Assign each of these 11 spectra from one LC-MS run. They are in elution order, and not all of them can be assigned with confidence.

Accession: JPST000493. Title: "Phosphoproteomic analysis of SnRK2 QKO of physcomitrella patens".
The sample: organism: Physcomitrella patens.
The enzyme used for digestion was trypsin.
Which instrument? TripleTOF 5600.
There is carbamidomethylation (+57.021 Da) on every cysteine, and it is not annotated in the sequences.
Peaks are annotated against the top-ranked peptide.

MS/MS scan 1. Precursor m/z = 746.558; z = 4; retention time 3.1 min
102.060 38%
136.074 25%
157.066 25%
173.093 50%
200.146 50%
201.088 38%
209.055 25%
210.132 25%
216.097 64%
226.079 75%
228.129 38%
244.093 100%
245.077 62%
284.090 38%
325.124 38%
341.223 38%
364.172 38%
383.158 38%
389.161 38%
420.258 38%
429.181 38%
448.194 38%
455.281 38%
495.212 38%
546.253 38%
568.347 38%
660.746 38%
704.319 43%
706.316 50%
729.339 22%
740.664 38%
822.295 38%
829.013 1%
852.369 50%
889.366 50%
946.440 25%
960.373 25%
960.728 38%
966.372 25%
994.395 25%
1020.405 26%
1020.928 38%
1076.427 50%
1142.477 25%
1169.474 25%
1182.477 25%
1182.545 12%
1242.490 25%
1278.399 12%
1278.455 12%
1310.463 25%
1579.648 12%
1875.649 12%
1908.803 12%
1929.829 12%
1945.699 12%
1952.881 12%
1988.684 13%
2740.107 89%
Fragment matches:
* 706.316 = y6
* 1182.477 = y10
* 1142.477 = y19^2
* 1242.490 = y21^2
* 2740.107 = y24
* 244.093 = b2
* 429.181 = b4
* 1076.427 = y18-NH3^2
* 1169.474 = y20-NH3^2
* 226.079 = b2-H2O
* 284.090 = b3-NH3
* 216.097 = a2
Leading candidate: NEGQAEADEPEHVEEHTDMEDSKDEL 60%; alternatively something unlisted 40%

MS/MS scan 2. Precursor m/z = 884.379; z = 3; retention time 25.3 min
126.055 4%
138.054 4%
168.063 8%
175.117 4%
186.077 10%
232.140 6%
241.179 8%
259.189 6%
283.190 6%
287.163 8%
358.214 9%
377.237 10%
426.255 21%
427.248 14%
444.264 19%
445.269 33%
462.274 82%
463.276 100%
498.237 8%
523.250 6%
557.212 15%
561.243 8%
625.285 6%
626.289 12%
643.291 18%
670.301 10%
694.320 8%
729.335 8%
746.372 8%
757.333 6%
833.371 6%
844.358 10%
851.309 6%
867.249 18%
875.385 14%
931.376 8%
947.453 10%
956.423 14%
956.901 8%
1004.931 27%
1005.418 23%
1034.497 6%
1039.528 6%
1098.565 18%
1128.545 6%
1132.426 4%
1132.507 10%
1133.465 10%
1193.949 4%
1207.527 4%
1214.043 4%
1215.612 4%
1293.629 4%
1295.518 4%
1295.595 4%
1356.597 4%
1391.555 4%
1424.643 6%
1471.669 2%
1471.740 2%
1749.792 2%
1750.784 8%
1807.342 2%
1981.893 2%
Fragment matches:
* 175.117 = y1
* 232.140 = y2
* 557.212 = y5
* 670.301 = y6
* 757.333 = y7
* 844.358 = y8
* 931.376 = y9
* 1295.518 = y12
* 1004.931 = y19^2
* 1128.545 = b11
* 1356.597 = b13
* 746.372 = y8-H3PO4
* 947.453 = y10-H3PO4
* 1034.497 = y11-H3PO4
* 1391.555 = y13-H2O
* 625.285 = b6-H2O
* 626.289 = b6-NH3
Leading candidate: LNQGETPPGSFNNYSNSSSLASS[+79.9663]GR 60%; alternatively LNQGETPPGSFNNYSNSSSLAS[+79.9663]SGR 30%
Too few site-determining ions to place the modification firmly.

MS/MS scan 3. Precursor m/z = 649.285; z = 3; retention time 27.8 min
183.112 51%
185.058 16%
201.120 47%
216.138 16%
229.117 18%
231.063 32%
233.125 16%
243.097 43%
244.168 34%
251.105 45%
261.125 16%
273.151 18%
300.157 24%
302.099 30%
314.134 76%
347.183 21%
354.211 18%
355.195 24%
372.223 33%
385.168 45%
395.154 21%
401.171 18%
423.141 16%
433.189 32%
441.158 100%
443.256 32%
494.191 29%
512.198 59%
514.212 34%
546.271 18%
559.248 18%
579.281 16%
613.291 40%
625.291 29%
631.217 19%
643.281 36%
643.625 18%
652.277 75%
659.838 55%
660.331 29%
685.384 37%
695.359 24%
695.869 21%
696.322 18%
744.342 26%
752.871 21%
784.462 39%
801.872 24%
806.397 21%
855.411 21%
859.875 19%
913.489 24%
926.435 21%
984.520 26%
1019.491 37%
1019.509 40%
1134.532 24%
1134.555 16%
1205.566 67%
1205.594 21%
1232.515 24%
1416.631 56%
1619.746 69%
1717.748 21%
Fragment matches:
* 559.248 = y9^2
* 1232.515 = y10
* 652.277 = y11^2
* 1416.631 = y12
* 744.342 = y13^2
* 1717.748 = y15
* 229.117 = b2
* 643.281 = b6
* 216.138 = y2-H3PO4
* 273.151 = y3-H3PO4
* 433.189 = y4-H3PO4
* 546.271 = y5-H3PO4
* 395.154 = y6-H2O^2
* 806.397 = y7-H3PO4
* 1019.509 = y9-H3PO4
* 1134.532 = y10-H3PO4
* 1205.566 = y11-H3PO4
* 659.838 = y12-H3PO4^2
* 695.359 = y13-H3PO4^2
* 752.871 = y14-H3PO4^2
* 1619.746 = y15-H3PO4
* 441.158 = b4-H2O
* 512.198 = b5-H2O
* 625.291 = b6-H2O
* 696.322 = b7-H2O
* 201.120 = a2
* 231.063 = int. DD
* 261.125 = int. PY
* 300.157 = int. DAL
* 302.099 = int. DDA
Leading candidate: EVDDALADGRPYICGS[+79.9663]K 99%
Cleavages seen: 6 of 16

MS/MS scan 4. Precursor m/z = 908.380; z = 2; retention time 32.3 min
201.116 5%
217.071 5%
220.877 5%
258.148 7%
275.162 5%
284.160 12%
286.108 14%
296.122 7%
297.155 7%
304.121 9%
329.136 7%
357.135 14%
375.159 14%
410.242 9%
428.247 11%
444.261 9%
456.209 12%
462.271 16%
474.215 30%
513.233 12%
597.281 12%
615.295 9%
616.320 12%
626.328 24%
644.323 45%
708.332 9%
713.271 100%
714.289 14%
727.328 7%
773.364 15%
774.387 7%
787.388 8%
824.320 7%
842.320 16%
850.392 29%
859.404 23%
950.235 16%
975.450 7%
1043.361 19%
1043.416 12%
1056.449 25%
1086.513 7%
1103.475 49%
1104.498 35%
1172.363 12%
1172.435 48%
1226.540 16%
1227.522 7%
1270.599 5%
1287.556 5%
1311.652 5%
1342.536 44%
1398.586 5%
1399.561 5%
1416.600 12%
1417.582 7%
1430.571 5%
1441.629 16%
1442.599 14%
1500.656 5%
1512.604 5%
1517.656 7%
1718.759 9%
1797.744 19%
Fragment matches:
* 713.271 = y6
* 842.320 = y7
* 1172.435 = y10
* 1342.536 = y12
* 1441.629 = y13
* 474.215 = b5
* 644.323 = b7
* 773.364 = b8
* 1103.475 = b11
* 1287.556 = b13
* 1416.600 = b14
* 1517.656 = b15
* 615.295 = y6-H3PO4
* 824.320 = y7-H2O
* 286.108 = b3-H2O
* 357.135 = b4-H2O
* 456.209 = b5-H2O
* 513.233 = b6-H2O
* 1398.586 = b14-H2O
* 1399.561 = b14-NH3
* 1500.656 = b15-NH3
* 859.404 = parent-H3PO4^2
Leading candidate: SESAVGIESNEPSETS[+79.9663]L 75%; alternatively SESAVGIESNEPSET[+79.9663]SL 20%
Too few site-determining ions to place the modification firmly.

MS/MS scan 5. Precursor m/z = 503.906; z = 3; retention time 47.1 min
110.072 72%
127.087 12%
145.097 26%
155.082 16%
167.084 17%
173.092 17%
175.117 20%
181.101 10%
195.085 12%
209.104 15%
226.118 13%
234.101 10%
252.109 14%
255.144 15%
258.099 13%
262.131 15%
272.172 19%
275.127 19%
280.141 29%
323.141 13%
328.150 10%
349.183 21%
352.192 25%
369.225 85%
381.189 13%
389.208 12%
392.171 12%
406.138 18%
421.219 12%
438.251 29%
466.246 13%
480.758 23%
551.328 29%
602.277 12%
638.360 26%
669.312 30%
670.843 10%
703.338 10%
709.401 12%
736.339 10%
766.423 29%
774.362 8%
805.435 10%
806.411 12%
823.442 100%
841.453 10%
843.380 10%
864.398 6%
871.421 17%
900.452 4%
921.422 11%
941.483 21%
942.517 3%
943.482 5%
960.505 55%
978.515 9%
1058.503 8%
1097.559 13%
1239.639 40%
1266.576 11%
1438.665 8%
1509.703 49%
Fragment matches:
* 175.117 = y1
* 272.172 = y2
* 369.225 = y3
* 736.339 = y6
* 864.398 = y8
* 921.422 = y9
* 1266.576 = y12
* 669.312 = y13^2
* 1438.665 = y14
* 173.092 = b2
* 774.362 = b9
* 255.144 = y2-NH3
* 438.251 = y4-H3PO4
* 551.328 = y5-H3PO4
* 638.360 = y6-H3PO4
* 709.401 = y7-H3PO4
* 766.423 = y8-H3PO4
* 823.442 = y9-H3PO4
* 960.505 = y10-H3PO4
* 480.758 = y10-H3PO4^2
* 1097.559 = y11-H3PO4
* 1239.639 = y13-H3PO4
* 670.843 = y14-H3PO4^2
* 155.082 = b2-H2O
* 226.118 = b3-H2O
* 843.380 = b10-H2O
* 145.097 = a2
* 1509.703 = parent
* 209.104 = int. AH
* 252.109 = int. HGG
* 275.127 = int. HH
* 280.141 = int. AAH
* 381.189 = int. TAAH
* 110.072 = H immonium
Leading candidate: ATAAHHGGASLS[+79.9663]PPR 99%
Cleavages seen: 9 of 14

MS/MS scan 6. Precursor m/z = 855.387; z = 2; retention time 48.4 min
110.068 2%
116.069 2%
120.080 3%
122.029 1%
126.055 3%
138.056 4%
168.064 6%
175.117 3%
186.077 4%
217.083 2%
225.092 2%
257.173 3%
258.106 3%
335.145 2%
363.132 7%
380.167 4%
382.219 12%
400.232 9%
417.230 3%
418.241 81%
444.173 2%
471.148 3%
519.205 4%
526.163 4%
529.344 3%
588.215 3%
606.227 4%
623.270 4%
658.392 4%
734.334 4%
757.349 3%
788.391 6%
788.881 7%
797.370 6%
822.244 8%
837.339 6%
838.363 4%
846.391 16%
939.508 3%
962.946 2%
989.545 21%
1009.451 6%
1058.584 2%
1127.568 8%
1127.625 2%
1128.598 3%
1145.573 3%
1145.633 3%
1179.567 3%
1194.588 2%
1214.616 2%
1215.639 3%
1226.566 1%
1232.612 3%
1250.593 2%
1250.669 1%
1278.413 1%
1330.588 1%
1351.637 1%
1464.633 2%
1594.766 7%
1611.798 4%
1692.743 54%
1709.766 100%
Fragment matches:
* 175.117 = y1
* 529.344 = y4
* 658.392 = y5
* 989.545 = y8
* 1330.588 = y11
* 734.334 = y12^2
* 380.167 = b3
* 1145.573 = y10-H3PO4
* 1226.566 = y10-NH3
* 1232.612 = y11-H3PO4
* 846.391 = parent-H2O^2
* 1709.766 = parent
* 120.080 = F immonium
Leading candidate: QNHSS[+79.9663]SPSFEQLIR 35%; alternatively QNHSSS[+79.9663]PSFEQLIR 35%; alternatively QNHS[+79.9663]SSPSFEQLIR 15%
Too few site-determining ions to place the modification firmly.

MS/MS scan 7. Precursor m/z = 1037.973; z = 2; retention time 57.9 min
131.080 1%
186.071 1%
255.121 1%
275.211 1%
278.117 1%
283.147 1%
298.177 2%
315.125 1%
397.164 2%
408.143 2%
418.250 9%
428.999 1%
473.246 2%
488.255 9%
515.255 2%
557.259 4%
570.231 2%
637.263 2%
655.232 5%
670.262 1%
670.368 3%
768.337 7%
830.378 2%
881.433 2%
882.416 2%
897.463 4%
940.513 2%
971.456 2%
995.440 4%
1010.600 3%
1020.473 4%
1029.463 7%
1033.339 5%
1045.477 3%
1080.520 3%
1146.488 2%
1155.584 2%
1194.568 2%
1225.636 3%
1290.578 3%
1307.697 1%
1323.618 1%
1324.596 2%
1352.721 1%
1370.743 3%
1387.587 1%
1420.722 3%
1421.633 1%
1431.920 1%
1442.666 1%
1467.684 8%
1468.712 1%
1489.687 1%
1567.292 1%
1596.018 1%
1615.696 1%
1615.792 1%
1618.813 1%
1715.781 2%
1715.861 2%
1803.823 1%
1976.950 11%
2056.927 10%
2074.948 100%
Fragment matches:
* 488.255 = y4
* 655.232 = y5
* 768.337 = y6
* 995.440 = y8
* 1323.618 = y11
* 1467.684 = y13
* 1715.781 = y15
* 1420.722 = b14
* 557.259 = y5-H3PO4
* 897.463 = y8-H3PO4
* 1225.636 = y11-H3PO4
* 881.433 = y17-H3PO4^2
* 1290.578 = b13-NH3
* 1029.463 = parent-NH3^2
Leading candidate: TNGSTFGSTNINIIS[+79.9663]PESR 50%; alternatively TNGSTFGSTNINIISPES[+79.9663]R 40%
Too few site-determining ions to place the modification firmly.

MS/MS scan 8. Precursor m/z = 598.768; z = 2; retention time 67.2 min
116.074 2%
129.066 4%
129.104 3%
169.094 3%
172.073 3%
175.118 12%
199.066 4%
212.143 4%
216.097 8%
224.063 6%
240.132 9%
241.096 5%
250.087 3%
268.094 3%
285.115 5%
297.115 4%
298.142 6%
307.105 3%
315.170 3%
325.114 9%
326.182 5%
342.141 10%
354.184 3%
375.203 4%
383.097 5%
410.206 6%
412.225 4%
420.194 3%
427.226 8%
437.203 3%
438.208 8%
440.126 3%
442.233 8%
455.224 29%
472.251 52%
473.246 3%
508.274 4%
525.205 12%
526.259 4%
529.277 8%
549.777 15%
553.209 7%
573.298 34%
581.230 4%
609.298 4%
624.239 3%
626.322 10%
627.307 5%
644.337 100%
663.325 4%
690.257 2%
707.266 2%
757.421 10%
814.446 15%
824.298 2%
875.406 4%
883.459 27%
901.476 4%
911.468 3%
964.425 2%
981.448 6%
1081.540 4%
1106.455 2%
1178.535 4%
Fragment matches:
* 175.118 = y1
* 375.203 = y3
* 472.251 = y4
* 573.298 = y5
* 644.337 = y6
* 757.421 = y7
* 814.446 = y8
* 981.448 = y9
* 216.097 = b2
* 383.097 = b3
* 440.126 = b4
* 553.209 = b5
* 624.239 = b6
* 626.322 = y6-H2O
* 883.459 = y9-H3PO4
* 964.425 = y9-NH3
* 442.233 = y9-H3PO4^2
* 285.115 = b3-H3PO4
* 342.141 = b4-H3PO4
* 455.224 = b5-H3PO4
* 526.259 = b6-H3PO4
* 627.307 = b7-H3PO4
* 707.266 = b7-H2O
* 525.205 = a5
* 549.777 = parent-H3PO4^2
* 298.142 = int. PAE
Leading candidate: TNS[+79.9663]GIATPAER 99%
Cleavages seen: 8 of 10 | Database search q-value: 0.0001

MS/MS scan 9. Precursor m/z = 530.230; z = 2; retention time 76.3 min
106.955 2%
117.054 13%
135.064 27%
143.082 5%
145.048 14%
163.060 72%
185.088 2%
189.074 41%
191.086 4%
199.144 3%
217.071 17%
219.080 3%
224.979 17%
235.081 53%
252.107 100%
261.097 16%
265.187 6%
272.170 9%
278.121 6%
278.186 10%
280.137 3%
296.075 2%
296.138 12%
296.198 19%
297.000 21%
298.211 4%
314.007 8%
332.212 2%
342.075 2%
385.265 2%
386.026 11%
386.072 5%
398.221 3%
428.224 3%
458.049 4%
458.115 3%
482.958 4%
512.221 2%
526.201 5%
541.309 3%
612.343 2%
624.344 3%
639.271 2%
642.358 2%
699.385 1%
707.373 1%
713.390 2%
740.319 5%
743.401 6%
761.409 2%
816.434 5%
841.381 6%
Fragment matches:
* 272.170 = y2
* 526.201 = y4
* 841.381 = y7
* 219.080 = b2
* 428.224 = y4-H3PO4
* 541.309 = y5-H3PO4
* 642.358 = y6-H3PO4
* 743.401 = y7-H3PO4
* 191.086 = a2
Leading candidate: SMTTISS[+79.9663]PR 55%; alternatively SMTTIS[+79.9663]SPR 30%; alternatively something unlisted 15%
Too few site-determining ions to place the modification firmly.

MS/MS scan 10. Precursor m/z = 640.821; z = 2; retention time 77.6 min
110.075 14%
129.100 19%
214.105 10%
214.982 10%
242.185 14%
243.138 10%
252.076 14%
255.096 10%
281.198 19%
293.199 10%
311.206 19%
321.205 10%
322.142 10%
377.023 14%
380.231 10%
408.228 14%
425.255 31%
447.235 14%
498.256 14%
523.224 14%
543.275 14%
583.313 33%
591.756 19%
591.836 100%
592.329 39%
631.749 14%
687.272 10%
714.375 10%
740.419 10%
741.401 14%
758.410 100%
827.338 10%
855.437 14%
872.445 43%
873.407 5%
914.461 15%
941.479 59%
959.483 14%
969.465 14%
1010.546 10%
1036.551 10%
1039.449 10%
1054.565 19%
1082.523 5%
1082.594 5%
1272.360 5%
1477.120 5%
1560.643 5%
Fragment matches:
* 758.410 = y7
* 872.445 = y8
* 1039.449 = y9
* 242.185 = b2
* 523.224 = b4
* 941.479 = y9-H3PO4
* 1054.565 = y10-H3PO4
* 311.206 = b3-H3PO4
* 591.836 = parent-H3PO4^2
Leading candidate: KLS[+79.9663]NPTLGTNR 99%
Cleavages seen: 3 of 10 | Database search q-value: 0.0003

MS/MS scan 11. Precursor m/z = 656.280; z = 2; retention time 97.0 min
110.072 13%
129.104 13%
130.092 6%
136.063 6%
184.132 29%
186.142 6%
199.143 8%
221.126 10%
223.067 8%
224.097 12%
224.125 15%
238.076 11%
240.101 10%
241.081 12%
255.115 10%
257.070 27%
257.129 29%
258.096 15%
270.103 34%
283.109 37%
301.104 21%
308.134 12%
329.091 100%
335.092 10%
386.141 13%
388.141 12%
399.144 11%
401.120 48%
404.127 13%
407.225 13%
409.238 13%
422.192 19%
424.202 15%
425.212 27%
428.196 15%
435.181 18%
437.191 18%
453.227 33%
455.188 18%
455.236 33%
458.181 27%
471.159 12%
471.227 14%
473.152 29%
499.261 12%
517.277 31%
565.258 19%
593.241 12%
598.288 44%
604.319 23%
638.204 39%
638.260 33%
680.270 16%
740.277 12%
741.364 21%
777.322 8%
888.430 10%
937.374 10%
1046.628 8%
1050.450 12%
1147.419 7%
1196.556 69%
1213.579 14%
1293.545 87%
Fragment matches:
* 517.277 = y4
* 604.319 = y5
* 741.364 = y6
* 888.430 = y7
* 257.129 = b2
* 240.101 = b2-NH3
* 1147.419 = b9-H2O
* 110.072 = H immonium
Leading candidate: QQS[+79.9663]FHSPCIK 90%
Cleavages seen: 5 of 9 | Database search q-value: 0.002